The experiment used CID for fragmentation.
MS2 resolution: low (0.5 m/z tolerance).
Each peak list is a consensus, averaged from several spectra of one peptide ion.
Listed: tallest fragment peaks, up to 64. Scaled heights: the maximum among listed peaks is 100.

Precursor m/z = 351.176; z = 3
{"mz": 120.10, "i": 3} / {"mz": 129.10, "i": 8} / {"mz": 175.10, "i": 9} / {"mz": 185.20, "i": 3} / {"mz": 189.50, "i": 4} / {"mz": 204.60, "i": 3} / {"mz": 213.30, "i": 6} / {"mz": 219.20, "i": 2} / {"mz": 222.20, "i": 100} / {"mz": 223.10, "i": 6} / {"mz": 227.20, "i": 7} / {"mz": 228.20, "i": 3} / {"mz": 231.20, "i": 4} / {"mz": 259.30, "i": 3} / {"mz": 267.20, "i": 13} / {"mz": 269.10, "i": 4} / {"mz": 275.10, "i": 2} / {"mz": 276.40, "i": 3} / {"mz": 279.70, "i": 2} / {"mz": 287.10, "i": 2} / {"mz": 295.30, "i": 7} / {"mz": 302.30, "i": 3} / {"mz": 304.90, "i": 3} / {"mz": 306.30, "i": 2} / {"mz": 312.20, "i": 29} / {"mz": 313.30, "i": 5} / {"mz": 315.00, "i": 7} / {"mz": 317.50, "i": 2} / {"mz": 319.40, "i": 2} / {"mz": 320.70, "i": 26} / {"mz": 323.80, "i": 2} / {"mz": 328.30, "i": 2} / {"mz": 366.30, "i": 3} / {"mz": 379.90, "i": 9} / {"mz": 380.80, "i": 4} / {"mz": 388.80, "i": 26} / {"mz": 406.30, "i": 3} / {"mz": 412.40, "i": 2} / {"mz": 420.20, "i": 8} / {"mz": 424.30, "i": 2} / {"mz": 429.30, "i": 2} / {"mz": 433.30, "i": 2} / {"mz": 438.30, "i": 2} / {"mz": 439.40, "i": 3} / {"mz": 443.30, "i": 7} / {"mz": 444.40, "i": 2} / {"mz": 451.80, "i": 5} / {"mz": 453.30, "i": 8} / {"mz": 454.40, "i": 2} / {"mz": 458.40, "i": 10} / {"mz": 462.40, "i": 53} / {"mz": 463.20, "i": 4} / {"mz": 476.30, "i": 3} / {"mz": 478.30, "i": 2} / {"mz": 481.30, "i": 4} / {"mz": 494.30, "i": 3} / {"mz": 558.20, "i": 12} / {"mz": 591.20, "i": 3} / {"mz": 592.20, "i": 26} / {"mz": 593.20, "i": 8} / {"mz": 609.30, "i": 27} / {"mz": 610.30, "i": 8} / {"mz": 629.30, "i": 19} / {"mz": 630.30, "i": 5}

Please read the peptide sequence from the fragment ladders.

The precursor m/z of 351.176 at charge 3+ translates to a neutral mass of 1050.506 Da.

y series from the C-terminal end, starting value H2O + H+ (19.018):
y1 175.10: +156.08 = R
y2 312.20: +137.10 = H
y3 443.30: +131.10 = M
y4 558.20: +114.90 = D
y5 629.30: +71.10 = A
Step from the last y ion to MH+: 422.21 = an unresolved gap

The b series goes from the N-terminus, and its starting value is a proton (1.007):
b ion 494.30: +493.29 = an unresolved gap
b ion 609.30: +115.00 = D
Delta (MH+ - H2O - last b): 424.20 = an unresolved gap

Sequence with mass gaps: [422.21 Da]ADMHR.

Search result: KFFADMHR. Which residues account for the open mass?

KFF accounts for the 422.21 gap (calc. 422.232).
Its calculated mass is 1050.507 Da, and the precursor gives 1050.506.

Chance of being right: 99%
Peak identities:
120.10  Imm-F
175.10  y1
222.20  y3++
279.70  y4++
312.20  y2
379.90  y6-H2O++
388.80  y6++
443.30  y3
444.40  y3 13C
462.40  y7++
494.30  b4
558.20  y4
609.30  b5
610.30  b5 13C
629.30  y5
630.30  y5 13C